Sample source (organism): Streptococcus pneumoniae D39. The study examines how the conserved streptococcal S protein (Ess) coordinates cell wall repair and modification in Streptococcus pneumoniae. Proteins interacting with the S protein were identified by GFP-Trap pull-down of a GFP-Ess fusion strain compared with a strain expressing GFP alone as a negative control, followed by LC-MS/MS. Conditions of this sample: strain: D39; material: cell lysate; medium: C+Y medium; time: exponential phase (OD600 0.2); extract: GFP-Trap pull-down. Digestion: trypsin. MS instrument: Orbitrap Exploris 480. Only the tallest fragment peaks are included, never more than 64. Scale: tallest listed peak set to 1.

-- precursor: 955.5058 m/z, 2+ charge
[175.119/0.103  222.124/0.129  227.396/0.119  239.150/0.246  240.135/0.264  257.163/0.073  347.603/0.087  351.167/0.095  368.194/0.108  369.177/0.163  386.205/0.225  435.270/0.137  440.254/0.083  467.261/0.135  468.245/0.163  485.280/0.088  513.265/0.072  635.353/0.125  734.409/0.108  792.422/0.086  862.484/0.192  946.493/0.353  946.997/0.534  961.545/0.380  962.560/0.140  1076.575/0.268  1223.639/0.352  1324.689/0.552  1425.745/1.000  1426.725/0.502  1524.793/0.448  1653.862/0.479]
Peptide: QKEVTTFDVQVAEFIR - high, 99%
Mods: none
Calculated mass: 1908.9945 Da
Precursor mass error: +1.3 ppm
Intensity explained: 83%
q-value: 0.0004
Neutral mass: 1908.997 Da
Order not shown by the fragments: Q1-K2, A12-E13, F14-I15
Peak annotations: y1 175.12, b2-H2O 239.15, b2-NH3 240.14, b2 257.16, b3-H2O 368.19, b3-NH3 369.18, b3 386.21, y3 435.27, b4-H2O 467.26, b4-NH3 468.25, b4 485.28, y5 635.35, y6 734.41, y7 862.48, parent-H2O 2+ 946.49, parent-NH3 2+ 947.00, y8 961.55, y9 1076.58, y10 1223.64, y11 1324.69, y12 1425.75, y13 1524.79, y14 1653.86